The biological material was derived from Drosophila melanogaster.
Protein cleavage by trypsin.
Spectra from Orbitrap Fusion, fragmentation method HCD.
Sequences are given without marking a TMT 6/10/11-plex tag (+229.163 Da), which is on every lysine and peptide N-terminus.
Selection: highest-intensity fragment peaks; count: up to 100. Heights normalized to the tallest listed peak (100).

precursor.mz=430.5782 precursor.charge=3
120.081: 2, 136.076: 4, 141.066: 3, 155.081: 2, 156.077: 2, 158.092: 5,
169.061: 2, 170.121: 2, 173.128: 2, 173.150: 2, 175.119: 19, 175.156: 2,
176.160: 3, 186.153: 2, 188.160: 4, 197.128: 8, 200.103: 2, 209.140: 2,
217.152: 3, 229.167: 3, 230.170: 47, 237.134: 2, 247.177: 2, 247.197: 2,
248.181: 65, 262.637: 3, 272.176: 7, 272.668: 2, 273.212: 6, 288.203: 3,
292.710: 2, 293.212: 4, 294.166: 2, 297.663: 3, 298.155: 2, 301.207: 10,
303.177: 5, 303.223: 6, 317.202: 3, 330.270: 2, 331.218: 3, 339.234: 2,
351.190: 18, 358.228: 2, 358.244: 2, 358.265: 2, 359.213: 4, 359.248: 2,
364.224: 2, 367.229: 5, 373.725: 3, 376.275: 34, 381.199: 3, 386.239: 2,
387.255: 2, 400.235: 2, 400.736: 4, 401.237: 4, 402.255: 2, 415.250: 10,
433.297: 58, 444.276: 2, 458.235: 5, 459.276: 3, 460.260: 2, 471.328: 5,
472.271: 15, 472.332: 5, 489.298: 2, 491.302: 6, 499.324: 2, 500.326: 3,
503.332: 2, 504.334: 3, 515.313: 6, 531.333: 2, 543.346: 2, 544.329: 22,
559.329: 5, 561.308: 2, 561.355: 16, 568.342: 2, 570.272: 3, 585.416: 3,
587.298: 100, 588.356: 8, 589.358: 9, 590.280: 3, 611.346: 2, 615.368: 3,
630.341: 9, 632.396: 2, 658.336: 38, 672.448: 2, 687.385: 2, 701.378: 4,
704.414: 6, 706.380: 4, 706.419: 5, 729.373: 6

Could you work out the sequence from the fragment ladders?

Precursor neutral mass is 1288.713 Da (m/z 430.5782, charge state 3+).

y-ion series, C-terminus onward, starting at 19.018 (water plus a proton):
y1 376.275: +357.257 = K(+229.16)
y2 433.297: +57.022 = G
y3 561.355: +128.058 = Q
y4 632.396: +71.041 = A
The last y ion falls 657.32 short of MH+, which corresponds to residues not identified by this step

From the N-terminus, the b series, with one proton (1.007) as its origin:
b1 301.207: +300.200 = A with the terminal +229.16
b2 415.250: +114.043 = N
b3 472.271: +57.021 = G
b4 587.298: +115.027 = D
b5 658.336: +71.038 = A
b6 729.373: +71.037 = A
MH+ minus water minus the last b ion: 542.34 = residues not identified by this step

The peptide in the match is ANGDAAQGK, at 1288.714 Da by calculation.

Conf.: 99%
Peaks accounted for: [(376.275, "y1"), (433.297, "y2"), (217.152, "y2^2"), (561.355, "y3"), (632.396, "y4"), (301.207, "b1"), (415.250, "b2"), (472.271, "b3"), (587.298, "b4"), (658.336, "b5"), (729.373, "b6"), (358.265, "y1-18"), (359.248, "y1-17"), (543.346, "y3-18"), (544.329, "y3-17"), (272.668, "y3-17^2"), (615.368, "y4-17"), (570.272, "b4-17"), (273.212, "a1"), (387.255, "a2"), (444.276, "a3"), (630.341, "a5"), (701.378, "a6"), (200.103, "AQ internal"), (230.170, "whole tag")]